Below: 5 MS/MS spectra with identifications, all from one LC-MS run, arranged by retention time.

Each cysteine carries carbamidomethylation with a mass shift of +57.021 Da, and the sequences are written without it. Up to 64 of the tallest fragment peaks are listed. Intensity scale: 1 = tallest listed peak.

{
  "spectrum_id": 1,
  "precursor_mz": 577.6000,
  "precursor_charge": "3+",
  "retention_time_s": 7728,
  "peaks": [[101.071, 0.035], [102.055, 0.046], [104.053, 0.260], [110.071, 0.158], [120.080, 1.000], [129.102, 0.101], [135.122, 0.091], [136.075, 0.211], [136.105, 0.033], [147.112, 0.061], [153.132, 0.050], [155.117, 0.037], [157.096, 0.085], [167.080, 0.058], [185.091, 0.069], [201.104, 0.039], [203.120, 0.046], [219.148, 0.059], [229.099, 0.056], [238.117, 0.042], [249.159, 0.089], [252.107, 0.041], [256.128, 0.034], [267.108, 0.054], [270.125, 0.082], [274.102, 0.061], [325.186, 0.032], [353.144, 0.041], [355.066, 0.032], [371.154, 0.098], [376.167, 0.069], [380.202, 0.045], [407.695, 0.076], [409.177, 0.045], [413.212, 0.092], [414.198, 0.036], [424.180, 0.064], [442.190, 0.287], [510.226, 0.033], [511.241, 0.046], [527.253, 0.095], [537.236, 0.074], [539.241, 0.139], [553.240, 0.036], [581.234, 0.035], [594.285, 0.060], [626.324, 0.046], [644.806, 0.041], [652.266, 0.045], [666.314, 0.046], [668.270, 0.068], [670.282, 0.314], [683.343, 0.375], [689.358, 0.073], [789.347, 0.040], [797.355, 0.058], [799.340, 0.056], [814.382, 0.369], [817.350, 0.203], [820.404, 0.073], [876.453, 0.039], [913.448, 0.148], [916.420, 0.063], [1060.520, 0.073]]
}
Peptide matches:
1. PSADAPMFVMGVNHEK picked at isotope +1 (fairly high)
Fragment ions: 120.080 = immonium F, 683.343 = y6, 814.382 = y7, 670.282 = b7, 442.190 = b5, 104.053 = immonium M, 817.350 = b8, 110.071 = immonium H, 913.448 = y8, 539.241 = b6, 129.102 = y1-H2O, 371.154 = b4, 527.253 = y4, 413.212 = y3, 157.096 = a2, 407.695 = y7++, 1060.520 = y9, 185.091 = b2, 376.167 = PMF internal, 424.180 = b5-H2O, 916.420 = b9, 147.112 = y1, 274.102 = SAD internal, 167.080 = b2-H2O, 797.355 = y7-NH3, 229.099 = PM internal, 799.340 = b8-H2O, 267.108 = HE internal, 626.324 = y5, 102.055 = immonium E, 666.314 = y6-NH3, 652.266 = b7-H2O, 238.117 = b3-H2O, 252.107 = NH internal, 353.144 = b4-H2O, 644.806 = y11++, 201.104 = PM-CO internal, 414.198 = a5, 256.128 = b3, 510.226 = y4-NH3

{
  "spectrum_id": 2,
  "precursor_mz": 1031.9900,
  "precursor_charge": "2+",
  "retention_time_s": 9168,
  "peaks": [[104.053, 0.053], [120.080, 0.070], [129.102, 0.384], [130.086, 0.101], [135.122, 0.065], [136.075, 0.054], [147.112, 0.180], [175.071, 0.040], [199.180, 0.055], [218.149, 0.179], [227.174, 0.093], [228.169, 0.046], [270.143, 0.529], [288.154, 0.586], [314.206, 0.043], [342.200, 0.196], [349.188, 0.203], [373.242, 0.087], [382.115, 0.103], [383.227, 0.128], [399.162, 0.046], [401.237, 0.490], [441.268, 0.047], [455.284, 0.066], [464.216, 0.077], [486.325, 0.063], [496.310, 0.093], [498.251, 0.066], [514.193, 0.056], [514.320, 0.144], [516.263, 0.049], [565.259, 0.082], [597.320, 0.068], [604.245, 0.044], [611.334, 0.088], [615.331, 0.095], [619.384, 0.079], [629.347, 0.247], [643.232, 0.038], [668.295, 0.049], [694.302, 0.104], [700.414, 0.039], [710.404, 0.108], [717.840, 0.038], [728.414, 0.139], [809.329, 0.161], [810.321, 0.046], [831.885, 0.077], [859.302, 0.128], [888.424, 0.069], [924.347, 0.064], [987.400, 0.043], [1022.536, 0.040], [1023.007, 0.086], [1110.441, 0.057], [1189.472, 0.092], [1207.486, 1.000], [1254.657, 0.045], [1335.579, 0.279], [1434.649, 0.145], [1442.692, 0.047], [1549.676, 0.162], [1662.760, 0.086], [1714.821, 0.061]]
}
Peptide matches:
1. SSILLDVKPWDDETDMAK (fairly high)
Fragment ions: 1207.486 = y10, 288.154 = b3, 270.143 = b3-H2O, 401.237 = b4, 129.102 = y1-H2O, 1335.579 = y11, 629.347 = b6, 349.188 = y3, 342.200 = LLD internal, 147.112 = y1, 218.149 = y2, 1549.676 = y13, 809.329 = y7, 1434.649 = y12, 514.320 = b5, 728.414 = b7, 383.227 = b4-H2O, 710.404 = b7-H2O, 694.302 = y6, 130.086 = y1-NH3, 227.174 = IL internal, 496.310 = b5-H2O, 1189.472 = y10-H2O, 611.334 = b6-H2O, 373.242 = a4, 1662.760 = y14, 565.259 = y5, 464.216 = y4, 831.885 = y14++, 888.424 = y15++, 455.284 = ILLD internal, 486.325 = a5, 1714.821 = b15, 1110.441 = y9, 514.193 = PWDD internal, 199.180 = IL-CO internal, 104.053 = immonium M, 668.295 = y11++, 441.268 = LLDV internal, 228.169 = VK internal, 399.162 = PWD internal, 1254.657 = b11, 604.245 = y10++, 314.206 = SIL internal, 175.071 = b2, 643.232 = PWDDE internal

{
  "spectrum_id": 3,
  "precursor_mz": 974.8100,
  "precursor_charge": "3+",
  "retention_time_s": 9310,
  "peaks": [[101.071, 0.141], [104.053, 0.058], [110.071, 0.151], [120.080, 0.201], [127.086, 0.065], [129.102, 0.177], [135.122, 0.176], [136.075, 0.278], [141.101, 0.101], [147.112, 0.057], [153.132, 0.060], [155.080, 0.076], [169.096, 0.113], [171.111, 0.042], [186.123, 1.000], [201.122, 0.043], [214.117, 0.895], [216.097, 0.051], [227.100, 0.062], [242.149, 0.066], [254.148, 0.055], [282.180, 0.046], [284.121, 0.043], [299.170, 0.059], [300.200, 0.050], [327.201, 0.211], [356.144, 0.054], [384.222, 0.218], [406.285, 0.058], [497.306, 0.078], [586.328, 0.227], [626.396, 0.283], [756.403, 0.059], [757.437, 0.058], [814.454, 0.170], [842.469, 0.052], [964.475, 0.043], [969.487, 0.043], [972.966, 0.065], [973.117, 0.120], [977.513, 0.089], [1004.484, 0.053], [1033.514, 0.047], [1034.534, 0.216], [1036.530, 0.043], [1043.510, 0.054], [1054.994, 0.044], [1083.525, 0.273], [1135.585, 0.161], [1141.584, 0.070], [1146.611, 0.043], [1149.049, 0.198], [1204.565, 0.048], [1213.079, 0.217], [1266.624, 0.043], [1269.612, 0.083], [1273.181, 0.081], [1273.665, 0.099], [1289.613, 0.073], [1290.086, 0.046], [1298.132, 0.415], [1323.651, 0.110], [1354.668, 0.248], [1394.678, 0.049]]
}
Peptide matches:
1. NVIGLQMGTNRGASQAGMTGYGMPRQIL picked at isotope +1 (fairly high)
Fragment ions: 186.123 = a2, 214.117 = b2, 1298.132 = y25++, 626.396 = y5, 136.075 = immonium Y, 1083.525 = y21++, 1354.668 = y26++, 384.222 = b4, 1213.079 = y23++, 1034.534 = y9, 327.201 = b3, 1149.049 = y22++, 814.454 = y7, 1135.585 = y10, 101.071 = immonium Q, 1323.651 = y12, 977.513 = y8, 1269.612 = y24++, 497.306 = b5, 1289.613 = y25-NH3++, 242.149 = LQ internal, 972.966 = b20++, 299.170 = GLQ internal, 756.403 = b7, 104.053 = immonium M, 757.437 = y6, 1004.484 = y19++, 216.097 = TN internal, 1394.678 = y13, 1204.565 = y23-NH3++, 1266.624 = y11, 171.111 = IG internal

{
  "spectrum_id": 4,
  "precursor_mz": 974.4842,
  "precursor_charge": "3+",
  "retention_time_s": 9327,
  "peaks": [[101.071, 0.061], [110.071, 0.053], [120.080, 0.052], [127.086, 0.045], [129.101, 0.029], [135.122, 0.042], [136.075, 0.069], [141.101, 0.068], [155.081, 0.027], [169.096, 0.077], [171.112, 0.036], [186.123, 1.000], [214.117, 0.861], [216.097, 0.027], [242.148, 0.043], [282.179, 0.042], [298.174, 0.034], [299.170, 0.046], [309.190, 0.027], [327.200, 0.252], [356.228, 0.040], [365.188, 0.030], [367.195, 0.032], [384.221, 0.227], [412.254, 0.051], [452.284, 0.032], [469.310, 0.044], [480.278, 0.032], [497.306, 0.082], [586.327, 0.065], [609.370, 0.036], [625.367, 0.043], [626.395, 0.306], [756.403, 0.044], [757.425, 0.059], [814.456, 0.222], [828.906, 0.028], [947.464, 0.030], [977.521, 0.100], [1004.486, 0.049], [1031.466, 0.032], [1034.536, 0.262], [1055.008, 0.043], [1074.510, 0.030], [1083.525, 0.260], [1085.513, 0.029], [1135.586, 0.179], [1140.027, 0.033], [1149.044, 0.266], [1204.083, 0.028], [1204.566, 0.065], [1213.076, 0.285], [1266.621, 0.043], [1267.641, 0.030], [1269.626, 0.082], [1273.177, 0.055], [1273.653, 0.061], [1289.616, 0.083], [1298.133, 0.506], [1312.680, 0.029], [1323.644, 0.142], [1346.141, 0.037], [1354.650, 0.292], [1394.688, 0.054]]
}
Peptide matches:
1. NVIGLQMGTNRGASQAGMTGYGMPRQIL (high)
Fragment ions: 186.123 = a2, 214.117 = b2, 1298.133 = y25++, 626.395 = y5, 1354.650 = y26++, 1213.076 = y23++, 1149.044 = y22++, 1034.536 = y9, 1083.525 = y21++, 327.200 = b3, 384.221 = b4, 814.456 = y7, 1135.586 = y10, 1323.644 = y12, 977.521 = y8, 1289.616 = y25-NH3++, 1269.626 = y24++, 497.306 = b5, 136.075 = immonium Y, 1204.566 = y23-NH3++, 101.071 = immonium Q, 757.425 = y6, 1394.688 = y13, 412.254 = IGLQ internal, 1004.486 = y19++, 299.170 = GLQ internal, 469.310 = a5, 756.403 = b7, 1266.621 = y11, 242.148 = LQ internal, 1055.008 = y20++, 625.367 = b6, 356.228 = a4, 1346.141 = y26-NH3++, 171.112 = IG internal, 609.370 = y5-NH3, 1140.027 = b23-NH3++, 480.278 = b5-NH3, 367.195 = b4-NH3, 1074.510 = b22-NH3++, 947.464 = y18++, 1312.680 = b13, 1204.083 = y23-H2O++, 216.097 = TN internal, 309.190 = b3-H2O

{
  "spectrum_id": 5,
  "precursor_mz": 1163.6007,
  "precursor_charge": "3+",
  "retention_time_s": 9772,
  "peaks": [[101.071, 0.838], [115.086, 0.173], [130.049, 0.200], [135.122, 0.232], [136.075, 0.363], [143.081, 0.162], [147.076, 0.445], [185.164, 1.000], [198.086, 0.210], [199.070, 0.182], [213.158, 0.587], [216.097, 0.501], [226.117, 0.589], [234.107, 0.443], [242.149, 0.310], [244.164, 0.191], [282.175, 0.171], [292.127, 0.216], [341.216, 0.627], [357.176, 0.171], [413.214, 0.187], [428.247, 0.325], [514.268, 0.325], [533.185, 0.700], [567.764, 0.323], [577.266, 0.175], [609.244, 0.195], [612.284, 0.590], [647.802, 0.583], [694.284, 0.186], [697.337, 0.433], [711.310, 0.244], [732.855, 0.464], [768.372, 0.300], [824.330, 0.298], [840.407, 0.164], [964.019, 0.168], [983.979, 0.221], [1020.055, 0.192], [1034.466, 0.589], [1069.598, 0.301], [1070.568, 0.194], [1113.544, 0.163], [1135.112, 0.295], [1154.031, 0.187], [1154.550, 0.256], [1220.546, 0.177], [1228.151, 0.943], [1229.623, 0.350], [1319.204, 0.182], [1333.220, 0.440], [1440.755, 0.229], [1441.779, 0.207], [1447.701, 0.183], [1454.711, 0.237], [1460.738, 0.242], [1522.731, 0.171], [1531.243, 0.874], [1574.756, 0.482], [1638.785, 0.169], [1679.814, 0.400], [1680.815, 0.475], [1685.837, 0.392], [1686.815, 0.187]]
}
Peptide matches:
1. VLQSPATTVVRTLNDRSSIVMGEPISQSSSNSQ (fairly high)
Fragment ions: 185.164 = a2, 1228.151 = b23++, 1531.243 = y29++, 101.071 = immonium Q, 341.216 = b3, 1034.466 = y10, 213.158 = b2, 216.097 = y2-H2O, 1574.756 = y30++, 147.076 = y1, 234.107 = y2, 1333.220 = b25++, 428.247 = b4, 242.149 = LQ internal, 1069.598 = b20++, 824.330 = y8, 1135.112 = b21++, 1440.755 = b27++, 130.049 = y1-NH3, 609.244 = y6, 1020.055 = b19++, 1686.815 = y32-NH3++, 1220.546 = y12, 357.176 = SPAT internal, 1522.731 = y29-NH3++, 1638.785 = y31++

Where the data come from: Biological source: Homo sapiens. Note that fragmentation was by HCD.